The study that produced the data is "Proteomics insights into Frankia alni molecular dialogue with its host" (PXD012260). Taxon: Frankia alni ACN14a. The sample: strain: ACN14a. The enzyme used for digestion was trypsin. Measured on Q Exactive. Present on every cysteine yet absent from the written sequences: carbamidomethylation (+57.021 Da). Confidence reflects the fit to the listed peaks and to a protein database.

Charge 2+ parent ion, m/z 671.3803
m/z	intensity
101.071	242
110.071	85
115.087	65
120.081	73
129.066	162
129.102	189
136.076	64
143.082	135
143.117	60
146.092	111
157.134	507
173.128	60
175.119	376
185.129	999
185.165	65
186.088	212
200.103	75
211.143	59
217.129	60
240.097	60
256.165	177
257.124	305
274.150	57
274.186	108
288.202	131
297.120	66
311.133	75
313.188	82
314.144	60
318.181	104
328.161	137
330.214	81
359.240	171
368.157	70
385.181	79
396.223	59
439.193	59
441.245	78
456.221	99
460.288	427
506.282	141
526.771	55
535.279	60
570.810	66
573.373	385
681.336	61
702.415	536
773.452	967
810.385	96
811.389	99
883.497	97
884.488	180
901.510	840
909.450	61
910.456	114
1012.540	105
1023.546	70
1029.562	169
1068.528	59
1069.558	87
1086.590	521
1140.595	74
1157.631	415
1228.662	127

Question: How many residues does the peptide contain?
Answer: A total of 13 residues.

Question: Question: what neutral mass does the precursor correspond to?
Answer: Taking the proton mass 1.00728 off the m/z and then multiplying by 2 gives 1340.746 Da.

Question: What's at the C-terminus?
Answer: Arginine, i.e. R.

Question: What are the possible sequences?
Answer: IAAGQQAEITALR
Estimated confidence: very strong
Not ruled out: -

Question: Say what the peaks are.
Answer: 101.071 Imm-Q | 115.087 int AA-CO | 129.066 int AG | 143.082 int AA | 157.134 a2 | 175.119 y1 | 185.129 b2 | 186.088 int GQ | 200.103 int QA | 256.165 b3 | 257.124 int QQ | 288.202 y2 | 313.188 b4 | 314.144 int GQQ | 328.161 int QQA | 359.240 y3 | 385.181 int AGQQ | 441.245 b5 | 460.288 y4 | 506.282 y9-H2O 2+ | 573.373 y5 | 702.415 y6 | 773.452 y7 | 883.497 y8-H2O | 884.488 y8-NH3 | 901.510 y8 | 1012.540 y9-NH3 | 1029.562 y9 | 1069.558 y10-NH3 | 1086.590 y10 | 1140.595 y11-NH3 | 1157.631 y11 | 1228.662 y12